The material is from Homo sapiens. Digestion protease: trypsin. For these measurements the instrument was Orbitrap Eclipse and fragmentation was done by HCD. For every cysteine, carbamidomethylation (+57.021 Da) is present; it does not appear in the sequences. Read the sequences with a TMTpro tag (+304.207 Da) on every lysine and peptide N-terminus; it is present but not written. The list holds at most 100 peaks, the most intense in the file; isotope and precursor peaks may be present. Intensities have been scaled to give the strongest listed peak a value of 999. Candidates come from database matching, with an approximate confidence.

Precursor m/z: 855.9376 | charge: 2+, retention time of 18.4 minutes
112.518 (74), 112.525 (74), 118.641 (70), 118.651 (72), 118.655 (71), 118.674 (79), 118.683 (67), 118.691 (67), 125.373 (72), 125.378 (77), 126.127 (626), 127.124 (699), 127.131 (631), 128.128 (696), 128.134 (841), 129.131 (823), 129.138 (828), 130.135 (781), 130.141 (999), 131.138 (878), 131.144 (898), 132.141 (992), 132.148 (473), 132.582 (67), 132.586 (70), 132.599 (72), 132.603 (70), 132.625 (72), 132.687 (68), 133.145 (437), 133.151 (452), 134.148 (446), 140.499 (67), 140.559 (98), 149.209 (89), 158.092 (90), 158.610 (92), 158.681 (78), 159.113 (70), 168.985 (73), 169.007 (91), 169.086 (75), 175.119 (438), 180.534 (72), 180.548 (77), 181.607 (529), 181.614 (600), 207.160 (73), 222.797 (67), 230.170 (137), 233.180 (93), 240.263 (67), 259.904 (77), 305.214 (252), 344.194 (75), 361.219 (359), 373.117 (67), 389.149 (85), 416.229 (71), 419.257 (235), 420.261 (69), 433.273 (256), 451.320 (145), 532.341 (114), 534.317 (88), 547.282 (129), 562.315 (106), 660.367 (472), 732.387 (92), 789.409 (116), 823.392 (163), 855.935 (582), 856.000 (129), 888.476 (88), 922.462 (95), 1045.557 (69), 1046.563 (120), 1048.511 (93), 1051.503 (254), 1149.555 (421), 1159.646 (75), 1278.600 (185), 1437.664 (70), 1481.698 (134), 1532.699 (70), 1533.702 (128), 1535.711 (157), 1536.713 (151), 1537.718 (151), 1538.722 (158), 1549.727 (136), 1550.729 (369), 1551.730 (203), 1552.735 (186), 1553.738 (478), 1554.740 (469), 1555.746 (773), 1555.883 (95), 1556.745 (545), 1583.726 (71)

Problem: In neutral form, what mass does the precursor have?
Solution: 1709.861 Da, calculated as (m/z − 1.00728) × 2.

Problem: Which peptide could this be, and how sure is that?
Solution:
1) QETCVEIGESVR, near certain, 99%

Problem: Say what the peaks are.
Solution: 126.127 (reporter ion) | 127.124 (reporter ion) | 127.131 (reporter ion) | 128.128 (reporter ion) | 128.134 (reporter ion) | 129.131 (reporter ion) | 129.138 (reporter ion) | 130.135 (reporter ion) | 130.141 (reporter ion) | 131.138 (reporter ion) | 131.144 (reporter ion) | 132.141 (reporter ion) | 132.148 (reporter ion) | 133.145 (reporter ion) | 133.151 (reporter ion) | 134.148 (reporter ion) | 158.092 (y1-NH3) | 175.119 (y1) | 305.214 (cleaved tag) | 344.194 (y3-NH3) | 361.219 (y3) | 389.149 (CVE internal) | 433.273 (b1) | 534.317 (a2) | 547.282 (y5) | 562.315 (b2) | 660.367 (y6) | 789.409 (y7) | 823.392 (b4) | 855.935 (prec++) | 888.476 (y8) | 922.462 (b5) | 1048.511 (y9) | 1051.503 (b6) | 1149.555 (y10) | 1278.600 (y11)

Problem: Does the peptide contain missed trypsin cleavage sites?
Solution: It has none.

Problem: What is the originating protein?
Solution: Ribose-phosphate pyrophosphokinase 1 (PRPS1, P60891), residues 38 to 49.